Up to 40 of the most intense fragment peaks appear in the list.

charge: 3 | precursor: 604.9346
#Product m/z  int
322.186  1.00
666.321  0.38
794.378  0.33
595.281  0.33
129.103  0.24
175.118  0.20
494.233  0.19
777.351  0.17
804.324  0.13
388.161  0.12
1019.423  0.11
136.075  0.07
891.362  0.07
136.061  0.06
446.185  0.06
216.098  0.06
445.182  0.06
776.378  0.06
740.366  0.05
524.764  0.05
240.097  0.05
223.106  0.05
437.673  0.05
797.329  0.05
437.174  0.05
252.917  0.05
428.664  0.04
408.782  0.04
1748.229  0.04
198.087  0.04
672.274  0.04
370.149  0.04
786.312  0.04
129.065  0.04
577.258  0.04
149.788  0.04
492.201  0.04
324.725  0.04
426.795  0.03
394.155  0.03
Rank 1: SYHGGTSNSQQATGDFR
Est. probability: 0.99
Mods: none | Molecular formula: C74H109N25O29 | Precursor error: -0.2 ppm | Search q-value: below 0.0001 | Protein match: Uncharacterized protein (PTTT1_LOCUS2848, A0A8J9SDP8) | Residues: 126-142 | Taxon: Phaeodactylum tricornutum | Neutral mass: 1811.782 Da | Stretches of unproven order: S1-H3, G5-N8, G14-D15
Ions assigned:
136.075: Imm-Y
175.118: y(1)
198.087: int SQ-18
216.098: int SQ
223.106: a(2)
322.186: y(2)
370.149: b(3)-18
388.161: b(3)
394.155: b(8)-17^2
437.174: b(9)-18^2
437.673: b(9)-17^2
445.182: b(4)
446.185: b(9)^2
494.233: y(4)
595.281: y(5)
666.321: y(6)
672.274: b(7)-18
776.378: y(7)-18
777.351: y(7)-17
786.312: b(8)-18
794.378: y(7)
804.324: b(8)
891.362: b(9)
1019.423: b(10)

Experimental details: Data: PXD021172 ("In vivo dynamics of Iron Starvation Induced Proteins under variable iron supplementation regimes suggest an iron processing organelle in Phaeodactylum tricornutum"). organism=Phaeodactylum tricornutum. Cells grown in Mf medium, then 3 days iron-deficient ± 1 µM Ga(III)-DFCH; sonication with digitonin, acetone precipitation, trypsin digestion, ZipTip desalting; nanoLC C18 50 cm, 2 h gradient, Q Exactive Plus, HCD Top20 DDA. The enzyme used for digestion was trypsin. The mass spectrometer used for acquisition was Q Exactive Plus.